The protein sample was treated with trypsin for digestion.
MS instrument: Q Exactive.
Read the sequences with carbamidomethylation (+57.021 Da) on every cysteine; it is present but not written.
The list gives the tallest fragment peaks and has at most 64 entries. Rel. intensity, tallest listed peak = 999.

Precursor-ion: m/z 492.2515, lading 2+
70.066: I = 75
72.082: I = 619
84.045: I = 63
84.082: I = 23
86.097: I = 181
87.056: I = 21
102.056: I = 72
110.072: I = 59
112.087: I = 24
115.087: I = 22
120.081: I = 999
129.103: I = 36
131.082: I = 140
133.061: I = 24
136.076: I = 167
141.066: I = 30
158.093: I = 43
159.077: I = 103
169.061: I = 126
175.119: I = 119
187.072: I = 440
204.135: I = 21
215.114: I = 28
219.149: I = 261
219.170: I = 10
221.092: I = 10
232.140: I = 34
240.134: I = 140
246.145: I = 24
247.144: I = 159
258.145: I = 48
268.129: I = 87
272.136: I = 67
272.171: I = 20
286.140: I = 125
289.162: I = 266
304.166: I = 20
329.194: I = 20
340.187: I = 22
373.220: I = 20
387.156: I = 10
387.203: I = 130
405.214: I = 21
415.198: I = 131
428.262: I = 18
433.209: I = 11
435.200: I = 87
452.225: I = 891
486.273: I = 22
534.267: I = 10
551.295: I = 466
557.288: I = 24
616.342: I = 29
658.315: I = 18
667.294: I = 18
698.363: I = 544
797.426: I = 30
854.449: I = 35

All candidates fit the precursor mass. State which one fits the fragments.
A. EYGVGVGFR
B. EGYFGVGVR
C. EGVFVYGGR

Final answer: C, EGVFVYGGR.

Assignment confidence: very strong
Fragment ions:
  72.082 immonium V
  84.045 immonium E-H2O
  102.056 a1
  112.087 immonium R-NH3
  120.081 immonium F
  136.076 immonium Y
  158.093 y1-NH3
  159.077 a2
  169.061 b2-H2O
  175.119 y1
  187.072 b2
  215.114 y2-NH3
  219.149 VF-CO internal
  221.092 YG internal
  232.140 y2
  247.144 VF internal
  258.145 a3
  268.129 b3-H2O
  272.136 y3-NH3
  286.140 b3
  289.162 y3
  304.166 GVF internal
  405.214 a4
  415.198 b4-H2O
  433.209 b4
  435.200 y4-NH3
  452.225 y4
  534.267 y5-NH3
  551.295 y5
  698.363 y6
  797.426 y7
  854.449 y8